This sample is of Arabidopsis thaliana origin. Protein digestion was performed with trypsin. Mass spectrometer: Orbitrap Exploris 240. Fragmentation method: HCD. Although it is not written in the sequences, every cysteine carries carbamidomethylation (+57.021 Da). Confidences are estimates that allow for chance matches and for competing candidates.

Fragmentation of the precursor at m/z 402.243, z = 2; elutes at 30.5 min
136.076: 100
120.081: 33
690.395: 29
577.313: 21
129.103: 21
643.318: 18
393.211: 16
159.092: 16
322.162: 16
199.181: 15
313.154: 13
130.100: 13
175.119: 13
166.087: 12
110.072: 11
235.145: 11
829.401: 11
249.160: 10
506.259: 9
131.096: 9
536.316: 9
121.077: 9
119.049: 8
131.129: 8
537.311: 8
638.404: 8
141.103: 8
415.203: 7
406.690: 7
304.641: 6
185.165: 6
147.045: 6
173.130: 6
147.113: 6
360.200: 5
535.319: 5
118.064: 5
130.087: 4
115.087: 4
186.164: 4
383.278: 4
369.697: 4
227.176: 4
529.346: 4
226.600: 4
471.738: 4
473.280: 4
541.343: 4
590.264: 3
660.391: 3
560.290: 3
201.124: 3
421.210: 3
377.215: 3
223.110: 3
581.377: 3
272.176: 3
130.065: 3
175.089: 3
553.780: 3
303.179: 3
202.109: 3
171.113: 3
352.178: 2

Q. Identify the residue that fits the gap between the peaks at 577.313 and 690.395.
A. The match is leucine or isoleucine (L/I): gap 113.082, residue mass 113.084.

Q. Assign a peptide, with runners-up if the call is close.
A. ILRPTGF, probability 95%

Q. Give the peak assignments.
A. [(120.08, "imm F"), (166.09, "y1"), (199.18, "a2"), (223.11, "y2"), (227.18, "b2"), (383.28, "b3"), (421.21, "y4"), (560.29, "y5-NH3"), (577.31, "y5"), (581.38, "b5"), (638.40, "b6"), (690.40, "y6")]

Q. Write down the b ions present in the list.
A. b2, b3, b5 and b6.

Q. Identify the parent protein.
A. Probable methyltransferase PMT8 (At1g04430, Q940J9), residues 551 to 557.

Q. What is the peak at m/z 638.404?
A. The ion observed at m/z 638.404 is b6. It represents the first 6 residues (ILRPTG), charge 1+.

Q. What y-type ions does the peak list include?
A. y1, y2, y4, y5 and y6.